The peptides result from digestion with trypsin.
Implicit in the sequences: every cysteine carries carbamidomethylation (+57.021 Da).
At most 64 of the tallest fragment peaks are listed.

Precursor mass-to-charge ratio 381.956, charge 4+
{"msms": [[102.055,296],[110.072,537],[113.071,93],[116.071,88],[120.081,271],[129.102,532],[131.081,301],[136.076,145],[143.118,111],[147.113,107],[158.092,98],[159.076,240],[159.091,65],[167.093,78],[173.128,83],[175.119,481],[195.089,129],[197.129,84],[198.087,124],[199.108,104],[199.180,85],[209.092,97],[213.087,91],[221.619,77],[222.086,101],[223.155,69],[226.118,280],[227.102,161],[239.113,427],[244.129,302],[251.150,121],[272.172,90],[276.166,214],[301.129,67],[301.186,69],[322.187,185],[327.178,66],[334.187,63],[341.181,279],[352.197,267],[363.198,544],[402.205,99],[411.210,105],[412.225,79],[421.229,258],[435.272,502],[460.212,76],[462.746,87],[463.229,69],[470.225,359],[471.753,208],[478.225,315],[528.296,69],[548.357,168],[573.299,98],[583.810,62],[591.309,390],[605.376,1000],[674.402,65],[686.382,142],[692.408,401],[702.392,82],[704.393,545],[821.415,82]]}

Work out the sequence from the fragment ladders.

At charge 4+, a precursor m/z of 381.956 gives a neutral mass of 1523.795 Da.

Start at 19.018 (water plus a proton) and follow the y series from the C-terminus:
y1 175.119: +156.101 = R
y2 276.166: +101.047 = T
y3 363.198: +87.032 = S
y4 478.225: +115.027 = D
y5 591.309: +113.084 = L/I
y6 704.393: +113.084 = L/I
Going from the last y ion to the whole peptide (MH+): 820.41 = an unread stretch

b ions in order from the N-terminus, measured from a proton (1.007):
b2 244.129: +243.122 = possibly D + K, or R + S (order not shown)
b3 341.181: +97.052 = P
b4 470.225: +129.044 = E
b? 821.415: +351.190 = an unread stretch

These steps get as far as <gap 243.122>PE<gap 351.190>LLDSTR, leaving the gaps open. Mass does not tell L from I, so L stands for either.

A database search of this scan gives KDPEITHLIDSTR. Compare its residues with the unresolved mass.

The gap of 243.122 is KD, calculated 243.122.
The gap of 351.190 is ITH, calculated 351.191.
Its calculated mass is 1523.794 Da, and the precursor gives 1523.795.

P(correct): 99%
Fragment assignments: 102.055 (immonium E); 110.072 (immonium H); 158.092 (y1-NH3); 175.119 (y1); 213.087 (internal DP); 223.155 (internal HL-CO); 226.118 (b2-H2O); 227.102 (b2-NH3); 239.113 (internal TH); 244.129 (b2); 251.150 (internal HL); 276.166 (y2); 334.187 (internal ITH-H2O); 341.181 (b3); 352.197 (internal ITH); 363.198 (y3); 402.205 (b7-H2O(2+)); 411.210 (b7(2+)); 412.225 (y7-H2O(2+)); 421.229 (y7(2+)); 460.212 (y4-H2O); 462.746 (y8-H2O(2+)); 470.225 (b4); 471.753 (y8(2+)); 478.225 (y4); 528.296 (y9(2+)); 573.299 (y5-H2O); 583.810 (y10-H2O(2+)); 591.309 (y5); 686.382 (y6-H2O); 704.393 (y6); 821.415 (b7)